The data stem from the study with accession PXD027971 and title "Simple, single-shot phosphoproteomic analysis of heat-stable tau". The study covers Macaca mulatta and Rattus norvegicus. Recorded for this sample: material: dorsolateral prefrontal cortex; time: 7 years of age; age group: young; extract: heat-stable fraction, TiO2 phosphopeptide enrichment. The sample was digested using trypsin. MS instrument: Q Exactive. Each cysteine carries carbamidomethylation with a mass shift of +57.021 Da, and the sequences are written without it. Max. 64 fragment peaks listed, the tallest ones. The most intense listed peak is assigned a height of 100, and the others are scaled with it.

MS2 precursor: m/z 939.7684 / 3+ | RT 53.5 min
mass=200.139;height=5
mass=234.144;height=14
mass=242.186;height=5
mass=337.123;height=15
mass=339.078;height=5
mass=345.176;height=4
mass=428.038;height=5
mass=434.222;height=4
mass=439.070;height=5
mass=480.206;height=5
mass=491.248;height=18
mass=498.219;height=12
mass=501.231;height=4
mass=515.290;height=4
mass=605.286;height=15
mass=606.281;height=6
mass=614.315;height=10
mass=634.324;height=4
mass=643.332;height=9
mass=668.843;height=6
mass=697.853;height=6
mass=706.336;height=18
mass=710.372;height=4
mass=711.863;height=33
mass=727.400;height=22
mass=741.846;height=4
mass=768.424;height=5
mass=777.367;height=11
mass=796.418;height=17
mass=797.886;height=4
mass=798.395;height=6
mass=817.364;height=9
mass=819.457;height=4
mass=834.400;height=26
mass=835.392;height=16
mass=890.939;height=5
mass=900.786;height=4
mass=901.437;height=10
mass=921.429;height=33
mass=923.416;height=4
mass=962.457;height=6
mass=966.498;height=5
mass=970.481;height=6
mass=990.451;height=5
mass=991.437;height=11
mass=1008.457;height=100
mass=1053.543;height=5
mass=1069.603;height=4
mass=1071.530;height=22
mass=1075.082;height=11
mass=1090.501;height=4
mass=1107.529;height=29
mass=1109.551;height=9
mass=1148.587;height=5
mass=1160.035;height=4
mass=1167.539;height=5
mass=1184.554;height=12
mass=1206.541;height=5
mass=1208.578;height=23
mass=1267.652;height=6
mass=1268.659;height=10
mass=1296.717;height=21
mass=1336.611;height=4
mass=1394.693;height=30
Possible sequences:
- IKENEIS[Phospho]PTNSTSQTVSSGATNGAESK 90%
Formula: C110H186N33O51P | Backbone bonds with an ion: 18 of 26 | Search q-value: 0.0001 | Measured neutral mass: 2816.283 Da | Residues the ladder does not order: I1-K2, E3-E5, T9-N10, S11-S13, A24-E25, S26-K27
Interpreted peaks: 234.144 is y2; 242.186 is b2; 345.176 is y3-H2O; 434.222 is y4; 491.248 is y5; 501.231 is internal KENE; 605.286 is y6; 614.315 is b5; 706.336 is y7; 710.372 is b6-NH3; 727.400 is b6; 777.367 is y8; 796.418 is b7-H3PO4; 817.364 is y9-NH3; 834.400 is y9; 921.429 is y10; 962.457 is y20^2; 990.451 is y11-H2O; 991.437 is b8; 1008.457 is y11; 1090.501 is y12-NH3; 1107.529 is y12; 1206.541 is b10; 1208.578 is y13; 1336.611 is y14